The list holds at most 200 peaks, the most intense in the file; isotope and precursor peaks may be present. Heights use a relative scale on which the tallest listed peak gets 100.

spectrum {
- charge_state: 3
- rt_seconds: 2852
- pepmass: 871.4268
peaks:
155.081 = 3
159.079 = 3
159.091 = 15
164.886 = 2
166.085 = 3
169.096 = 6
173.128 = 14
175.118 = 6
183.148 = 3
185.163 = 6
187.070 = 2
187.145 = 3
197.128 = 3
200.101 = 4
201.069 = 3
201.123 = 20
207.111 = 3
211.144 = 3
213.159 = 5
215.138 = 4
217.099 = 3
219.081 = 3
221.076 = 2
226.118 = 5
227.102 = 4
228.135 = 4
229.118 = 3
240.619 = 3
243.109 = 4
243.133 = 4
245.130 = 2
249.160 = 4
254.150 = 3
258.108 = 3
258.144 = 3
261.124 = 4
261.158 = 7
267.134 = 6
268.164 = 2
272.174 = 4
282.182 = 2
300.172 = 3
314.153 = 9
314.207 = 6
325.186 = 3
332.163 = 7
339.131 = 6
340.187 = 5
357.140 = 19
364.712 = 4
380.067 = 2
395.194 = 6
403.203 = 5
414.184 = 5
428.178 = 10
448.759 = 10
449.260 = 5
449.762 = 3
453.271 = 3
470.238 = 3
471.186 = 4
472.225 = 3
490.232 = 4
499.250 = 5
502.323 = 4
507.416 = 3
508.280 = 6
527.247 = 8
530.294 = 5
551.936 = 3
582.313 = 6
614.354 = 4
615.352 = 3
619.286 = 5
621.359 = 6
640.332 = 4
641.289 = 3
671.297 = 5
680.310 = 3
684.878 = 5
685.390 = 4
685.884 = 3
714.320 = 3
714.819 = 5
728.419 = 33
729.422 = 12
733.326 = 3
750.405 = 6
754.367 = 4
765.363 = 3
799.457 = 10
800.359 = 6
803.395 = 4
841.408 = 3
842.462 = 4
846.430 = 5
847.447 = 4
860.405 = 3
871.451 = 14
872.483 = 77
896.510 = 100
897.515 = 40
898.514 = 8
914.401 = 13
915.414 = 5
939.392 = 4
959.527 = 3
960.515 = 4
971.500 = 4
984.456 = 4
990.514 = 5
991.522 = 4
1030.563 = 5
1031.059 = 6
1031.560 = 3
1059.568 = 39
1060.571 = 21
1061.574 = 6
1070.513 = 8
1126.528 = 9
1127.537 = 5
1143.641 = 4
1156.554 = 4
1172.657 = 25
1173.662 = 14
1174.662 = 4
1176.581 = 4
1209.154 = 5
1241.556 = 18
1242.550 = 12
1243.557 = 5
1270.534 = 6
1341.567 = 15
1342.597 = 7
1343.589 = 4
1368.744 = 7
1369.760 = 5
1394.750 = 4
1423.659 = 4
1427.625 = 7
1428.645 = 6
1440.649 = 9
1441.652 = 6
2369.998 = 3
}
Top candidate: MSLASFYNPGSDAVIYPAPELLEK 60% / MSIASFYNPGSDAVIYPAPELLEK 30%
Observed mass: 2611.259 Da
Ions assigned, assuming the first: [(155.08, "int. PG"), (169.10, "int. PA"), (173.13, "int. SL-CO"), (185.16, "int. VI-CO"), (187.07, "int. DA"), (201.07, "b2-H2O"), (201.12, "int. SL"), (213.16, "int. VI"), (215.14, "int. EL-CO"), (219.08, "b2"), (227.10, "int. PE"), (243.13, "int. EL"), (258.14, "y2-H2O"), (261.12, "int. YP"), (314.15, "b3-H2O"), (332.16, "b3"), (340.19, "int. PEL"), (357.14, "int. PGSD"), (364.71, "y6²⁺"), (395.19, "int. PAPE"), (403.20, "b4"), (428.18, "int. PGSDA"), (448.76, "y8²⁺"), (449.26, "y8²⁺ M+1"), (449.76, "y8²⁺ M+2"), (453.27, "int. PELL"), (472.23, "b5-H2O"), (490.23, "b5"), (502.32, "y4"), (508.28, "int. PAPEL"), (527.25, "int. PGSDAV"), (530.29, "y9²⁺"), (582.31, "int. PELLE"), (619.29, "b6-H2O"), (621.36, "int. PAPELL"), (728.42, "y6"), (729.42, "y6 M+1"), (799.46, "y7"), (800.36, "b7"), (896.51, "y8"), (897.52, "y8 M+1"), (898.51, "y8 M+2"), (914.40, "b8"), (1059.57, "y9"), (1060.57, "y9 M+1"), (1061.57, "y9 M+2"), (1172.66, "y10"), (1173.66, "y10 M+1"), (1174.66, "y10 M+2"), (1242.55, "a12"), (1243.56, "a12 M+1"), (1270.53, "b12"), (1341.57, "b13"), (1440.65, "b14"), (1441.65, "b14 M+1")]

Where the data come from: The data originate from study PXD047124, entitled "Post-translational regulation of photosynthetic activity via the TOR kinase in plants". Sample species: Nicotiana benthamiana. The sample: material: leaf; treatment: biotin labelling; time: 2 h; extract: streptavidin enrichment of biotinylated proteins. Digested with trypsin. Mass spectrometer: Q Exactive. Fragmentation method: HCD.